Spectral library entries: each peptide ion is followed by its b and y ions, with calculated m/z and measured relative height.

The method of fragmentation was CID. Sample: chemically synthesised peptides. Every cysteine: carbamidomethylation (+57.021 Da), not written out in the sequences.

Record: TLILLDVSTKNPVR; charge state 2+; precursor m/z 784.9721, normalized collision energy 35
274.187	1	y2
328.223	26	b3
371.240	20	y3
401.233	1	y7 2+
441.307	16	b4
450.767	2	y8 2+
485.283	51	y4
508.280	6	y9 2+
554.391	8	b5
564.822	9	y10 2+
613.378	16	y5
621.364	40	y11 2+
648.382	1	b12 2+
669.418	17	b6
677.906	43	y12 2+
714.426	30	y6
734.448	4	y13 2+
768.487	13	b7
801.458	78	y7
855.519	4	b8
900.526	53	y8
956.566	2	b9
1015.553	100	y9
1084.661	6	b10
1128.637	58	y10
1198.704	12	b11
1241.721	27	y11
1295.757	1	b12
1354.805	7	y12
1394.825	8	b13

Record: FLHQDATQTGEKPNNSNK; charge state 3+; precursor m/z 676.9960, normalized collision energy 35
261.156	6	y2
261.160	6	b2
263.642	1	b4 2+
288.640	2	y5 2+
321.156	1	b5 2+
337.167	1	y6 2+
348.188	5	y3
398.219	28	b3
401.214	9	y7 2+
407.198	2	b7 2+
462.231	6	y4
471.227	3	b8 2+
494.246	7	y9 2+
521.751	2	b9 2+
526.277	12	b4
544.770	11	y10 2+
550.262	5	b10 2+
576.274	14	y5
608.799	3	y11 2+
614.783	15	b11 2+
641.304	53	b5
659.323	79	y12 2+
673.326	1	y6
678.831	1	b12 2+
694.842	36	y13 2+
712.341	8	b6
727.357	5	b13 2+
752.355	71	y14 2+
784.379	6	b14 2+
801.421	10	y7
813.389	9	b7
816.385	100	y15 2+
841.400	5	b15 2+
884.914	91	y16 2+
884.916	91	b16 2+
930.464	4	y8
941.448	13	b8
941.456	13	y17 2+
941.938	13	b17 2+
987.485	9	y9
1042.495	2	b9
1088.533	4	y10
1099.517	2	b10
1216.592	1	y11
1228.559	11	b11
1317.639	1	y12
1356.654	3	b12
1388.676	1	y13

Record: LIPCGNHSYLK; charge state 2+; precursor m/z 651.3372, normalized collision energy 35
227.175	1	b2
260.197	1	y2
324.179	1	y5 2+
324.228	1	b3
381.201	1	y6 2+
396.695	1	b7 2+
423.260	1	y3
440.211	1	b8 2+
484.259	1	b4
489.727	1	y8 2+
510.292	1	y4
538.253	100	y9 2+
541.280	1	b5
594.795	2	y10 2+
761.394	1	y6
792.382	1	b7
818.416	1	y7
879.414	1	b8
978.446	1	y8
1042.477	1	b9
1075.499	13	y9
1155.562	1	b10
1188.583	1	y10

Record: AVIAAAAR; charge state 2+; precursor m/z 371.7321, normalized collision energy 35
171.113	36	b2
175.119	11	y1
194.619	1	y4 2+
230.137	1	y5 2+
246.156	6	y2
284.197	31	b3
286.679	77	y6 2+
317.193	19	y3
336.214	5	y7 2+
355.234	34	b4
388.230	40	y4
426.271	16	b5
459.267	59	y5
497.308	6	b6
568.345	6	b7
572.352	100	y6
671.420	1	y7

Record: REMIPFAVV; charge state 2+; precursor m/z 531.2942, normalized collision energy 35
217.155	2	y2
286.151	1	b2
288.192	1	y3
314.168	1	b5 2+
417.191	1	b3
423.221	16	b7 2+
435.260	1	y4
472.755	100	b8 2+
530.276	1	b4
627.328	1	b5
645.397	1	y6
774.397	1	b6
776.438	1	y7
845.434	15	b7
905.480	1	y8
944.502	3	b8

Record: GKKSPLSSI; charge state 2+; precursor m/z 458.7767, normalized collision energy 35
132.102	3	y1
186.124	38	b2
201.129	8	b4 2+
219.134	51	y2
306.166	23	y3
306.197	23	b6 2+
314.219	27	b3
349.713	19	b7 2+
393.229	73	b8 2+
401.251	48	b4
419.250	4	y4
430.266	7	y8 2+
498.303	6	b5
516.303	56	y5
603.335	46	y6
611.388	61	b6
698.420	65	b7
731.430	100	y7
785.452	19	b8
859.525	1	y8